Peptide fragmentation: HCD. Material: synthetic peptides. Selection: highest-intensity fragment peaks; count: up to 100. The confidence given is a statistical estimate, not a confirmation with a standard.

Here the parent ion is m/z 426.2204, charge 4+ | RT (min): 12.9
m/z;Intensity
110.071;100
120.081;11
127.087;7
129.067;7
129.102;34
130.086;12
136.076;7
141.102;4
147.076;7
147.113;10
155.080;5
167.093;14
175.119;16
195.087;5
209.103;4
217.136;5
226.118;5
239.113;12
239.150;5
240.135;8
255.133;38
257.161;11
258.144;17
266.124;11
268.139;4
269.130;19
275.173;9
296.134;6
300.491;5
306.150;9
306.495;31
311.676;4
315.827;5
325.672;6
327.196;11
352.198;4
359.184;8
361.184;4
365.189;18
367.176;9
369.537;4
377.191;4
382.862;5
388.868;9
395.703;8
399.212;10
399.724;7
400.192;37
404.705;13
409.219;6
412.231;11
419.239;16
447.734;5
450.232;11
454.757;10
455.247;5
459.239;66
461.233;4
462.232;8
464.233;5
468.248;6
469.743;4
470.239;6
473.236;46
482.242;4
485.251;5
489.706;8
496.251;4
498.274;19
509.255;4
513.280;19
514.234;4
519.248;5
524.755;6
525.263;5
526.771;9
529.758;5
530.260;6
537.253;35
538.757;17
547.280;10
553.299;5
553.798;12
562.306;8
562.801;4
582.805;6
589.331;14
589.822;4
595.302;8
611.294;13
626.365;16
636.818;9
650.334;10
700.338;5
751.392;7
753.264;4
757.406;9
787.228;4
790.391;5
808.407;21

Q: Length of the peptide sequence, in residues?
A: 14 residues.

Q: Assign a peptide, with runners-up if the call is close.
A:
- RQDHLTGHMLTHQK	0.99

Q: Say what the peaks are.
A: 110.071 imm H | 473.236 b8 2+ | 400.192 b3 | 537.253 b4 | 129.102 y1-H2O | 808.407 b7 | 513.280 y4 | 269.130 b4 2+ | 538.757 b9 2+ | 258.144 y2-NH3 | 626.365 y5 | 167.093 internal GH-CO | 404.705 b7 2+ | 130.086 y1-NH3 | 239.113 internal TH | 257.161 y2-H2O | 412.231 y3 | 266.124 internal HQ | 650.334 b5 | 147.113 y1 | 526.771 y9 2+ | 275.173 y2 | 636.818 b11-H2O 2+ | 757.406 y6 | 395.703 b7-H2O 2+ | 595.302 b10 2+ | 751.392 b6 | 325.672 b5 2+ | 409.219 internal HLTG | 296.134 internal TGH | 530.260 b9-H2O 2+ isotope | 464.233 b8-H2O 2+ | 315.827 b8 3+ | 195.087 internal GH | 790.391 b7-H2O | 447.734 y7 2+ | 529.758 b9-H2O 2+ | 352.198 internal HLT | 268.139 b2-NH3 | 496.251 y4-NH3 | 509.255 a4

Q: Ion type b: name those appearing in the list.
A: b3, b4, b5, b6, b7, b8, b9 and b10.

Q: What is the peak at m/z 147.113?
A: The ion y1 gives the peak at m/z 147.113; it corresponds to the last residue (K), charge 1+.

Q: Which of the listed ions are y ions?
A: y1, y2, y3, y4, y5, y6, y7 and y9.

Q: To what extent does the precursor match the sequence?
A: -0.2 ppm, based on a calculated m/z of 426.2205.